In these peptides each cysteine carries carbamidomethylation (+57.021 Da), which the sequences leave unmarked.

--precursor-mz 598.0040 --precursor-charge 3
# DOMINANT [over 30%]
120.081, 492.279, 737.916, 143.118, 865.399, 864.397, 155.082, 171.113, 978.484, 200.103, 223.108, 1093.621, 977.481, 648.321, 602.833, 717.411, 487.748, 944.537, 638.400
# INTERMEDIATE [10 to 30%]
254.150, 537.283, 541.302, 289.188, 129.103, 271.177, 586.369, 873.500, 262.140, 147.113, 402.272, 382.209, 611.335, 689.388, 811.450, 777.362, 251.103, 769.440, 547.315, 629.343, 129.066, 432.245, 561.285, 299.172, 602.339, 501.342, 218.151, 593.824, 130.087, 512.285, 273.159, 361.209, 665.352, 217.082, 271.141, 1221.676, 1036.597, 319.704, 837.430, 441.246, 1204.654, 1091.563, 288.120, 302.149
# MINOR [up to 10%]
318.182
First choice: AVFPGVQGGPLMHVIAAK, 0.99
Mods: none
Elemental formula: C83H134N22O20S
Monoisotopic mass: 1790.9865 Da
Bonds covered: 13 of 17
Source protein: Serine hydroxymethyltransferase (glyA, Q2RFW7)
Position in protein: 251-268
Species: Moorella thermoacetica
Measured neutral mass: 1790.990 Da
Order not shown by the fragments: A1-V2, G5-V6, G9-L11
Explained peaks: immonium F = 120.081, y1-H2O = 129.103, y1-NH3 = 130.087, a2 = 143.118, y1 = 147.113, b2 = 171.113, y2 = 218.151, PGV internal = 254.150, y3-H2O = 271.177, y3 = 289.188, FPG internal = 302.149, b3 = 318.182, y6²⁺ = 319.704, PGVQ internal = 382.209, y4 = 402.272, y15³⁺ = 492.279, y5 = 501.342, y16³⁺ = 541.302, y11²⁺ = 547.315, y12-NH3²⁺ = 602.833, y6 = 638.400, y14²⁺ = 689.388, y15²⁺ = 737.916, y7 = 769.440, y16²⁺ = 811.450, y10 = 1036.597, y11 = 1093.621, y12-NH3 = 1204.654, y12 = 1221.676

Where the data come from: The material is from Moorella thermoacetica ATCC 39073. Experimental condition: strain: ATCC 39073. Digested with trypsin. Tandem mass spectra were obtained on Orbitrap Fusion Lumos by means of HCD fragmentation.